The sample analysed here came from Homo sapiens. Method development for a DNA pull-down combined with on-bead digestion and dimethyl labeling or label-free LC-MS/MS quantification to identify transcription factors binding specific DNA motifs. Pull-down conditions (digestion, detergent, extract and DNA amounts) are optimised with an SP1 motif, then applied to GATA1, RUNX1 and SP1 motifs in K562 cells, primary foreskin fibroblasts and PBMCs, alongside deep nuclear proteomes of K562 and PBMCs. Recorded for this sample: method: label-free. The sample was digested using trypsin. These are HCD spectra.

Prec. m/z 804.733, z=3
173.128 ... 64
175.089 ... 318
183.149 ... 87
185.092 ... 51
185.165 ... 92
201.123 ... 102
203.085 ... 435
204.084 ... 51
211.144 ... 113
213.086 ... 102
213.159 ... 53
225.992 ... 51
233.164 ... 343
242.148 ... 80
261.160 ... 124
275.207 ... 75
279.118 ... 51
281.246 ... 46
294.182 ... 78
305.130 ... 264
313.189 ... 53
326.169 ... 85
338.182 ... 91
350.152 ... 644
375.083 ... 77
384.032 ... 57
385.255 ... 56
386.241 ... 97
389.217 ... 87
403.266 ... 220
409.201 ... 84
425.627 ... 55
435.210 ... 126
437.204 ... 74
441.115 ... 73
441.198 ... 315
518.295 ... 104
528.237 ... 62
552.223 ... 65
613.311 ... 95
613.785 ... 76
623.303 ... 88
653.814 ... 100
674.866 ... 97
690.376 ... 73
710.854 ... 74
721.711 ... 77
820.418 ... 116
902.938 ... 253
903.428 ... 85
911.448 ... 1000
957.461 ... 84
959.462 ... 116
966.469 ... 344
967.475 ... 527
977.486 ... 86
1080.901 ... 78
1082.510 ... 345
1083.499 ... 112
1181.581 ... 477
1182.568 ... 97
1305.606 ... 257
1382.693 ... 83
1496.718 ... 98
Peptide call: AMFLQPDLDSLVDFSTNN(deam)QKK
How sure: good
Modifications: deamidation on N18; Elemental formula: C106H166N26O36S; Theoretical neutral mass: 2411.1679 Da; Explained intensity: 68%; Bond coverage: 11 of 20; From protein: Myb-binding protein 1A (MYBBP1A, Q9BQG0); Location: 412-432; Organism: Homo sapiens; Precursor neutral mass: 2411.177 Da; Residues whose order the peaks leave open: A1-M2, L4-Q5, P6-L8, D9-L11, S15-N17
Identified fragments: y16^2+ = 911.448, b3 = 350.152, y8 = 967.475, y10 = 1181.581, b2 = 203.085, y9 = 1082.510, y17-18^2+ = 966.469, internal-FL-28 = 233.164, a2 = 175.089, internal-PDLD = 441.198, y16-17^2+ = 902.938, y3 = 403.266, internal-FL = 261.160, y7 = 820.418, y4 = 518.295, internal-SL = 201.123, internal-PD = 213.086, y13 = 1496.718, y3-17 = 386.241, internal-LV-28 = 185.165, internal-FLQ = 389.217, internal-PDL = 326.169, internal-LQ = 242.148, y2 = 275.207, internal-SL-28 = 173.128, y3-18 = 385.255, internal-LV = 213.159, internal-PD-28 = 185.092, internal-MF = 279.118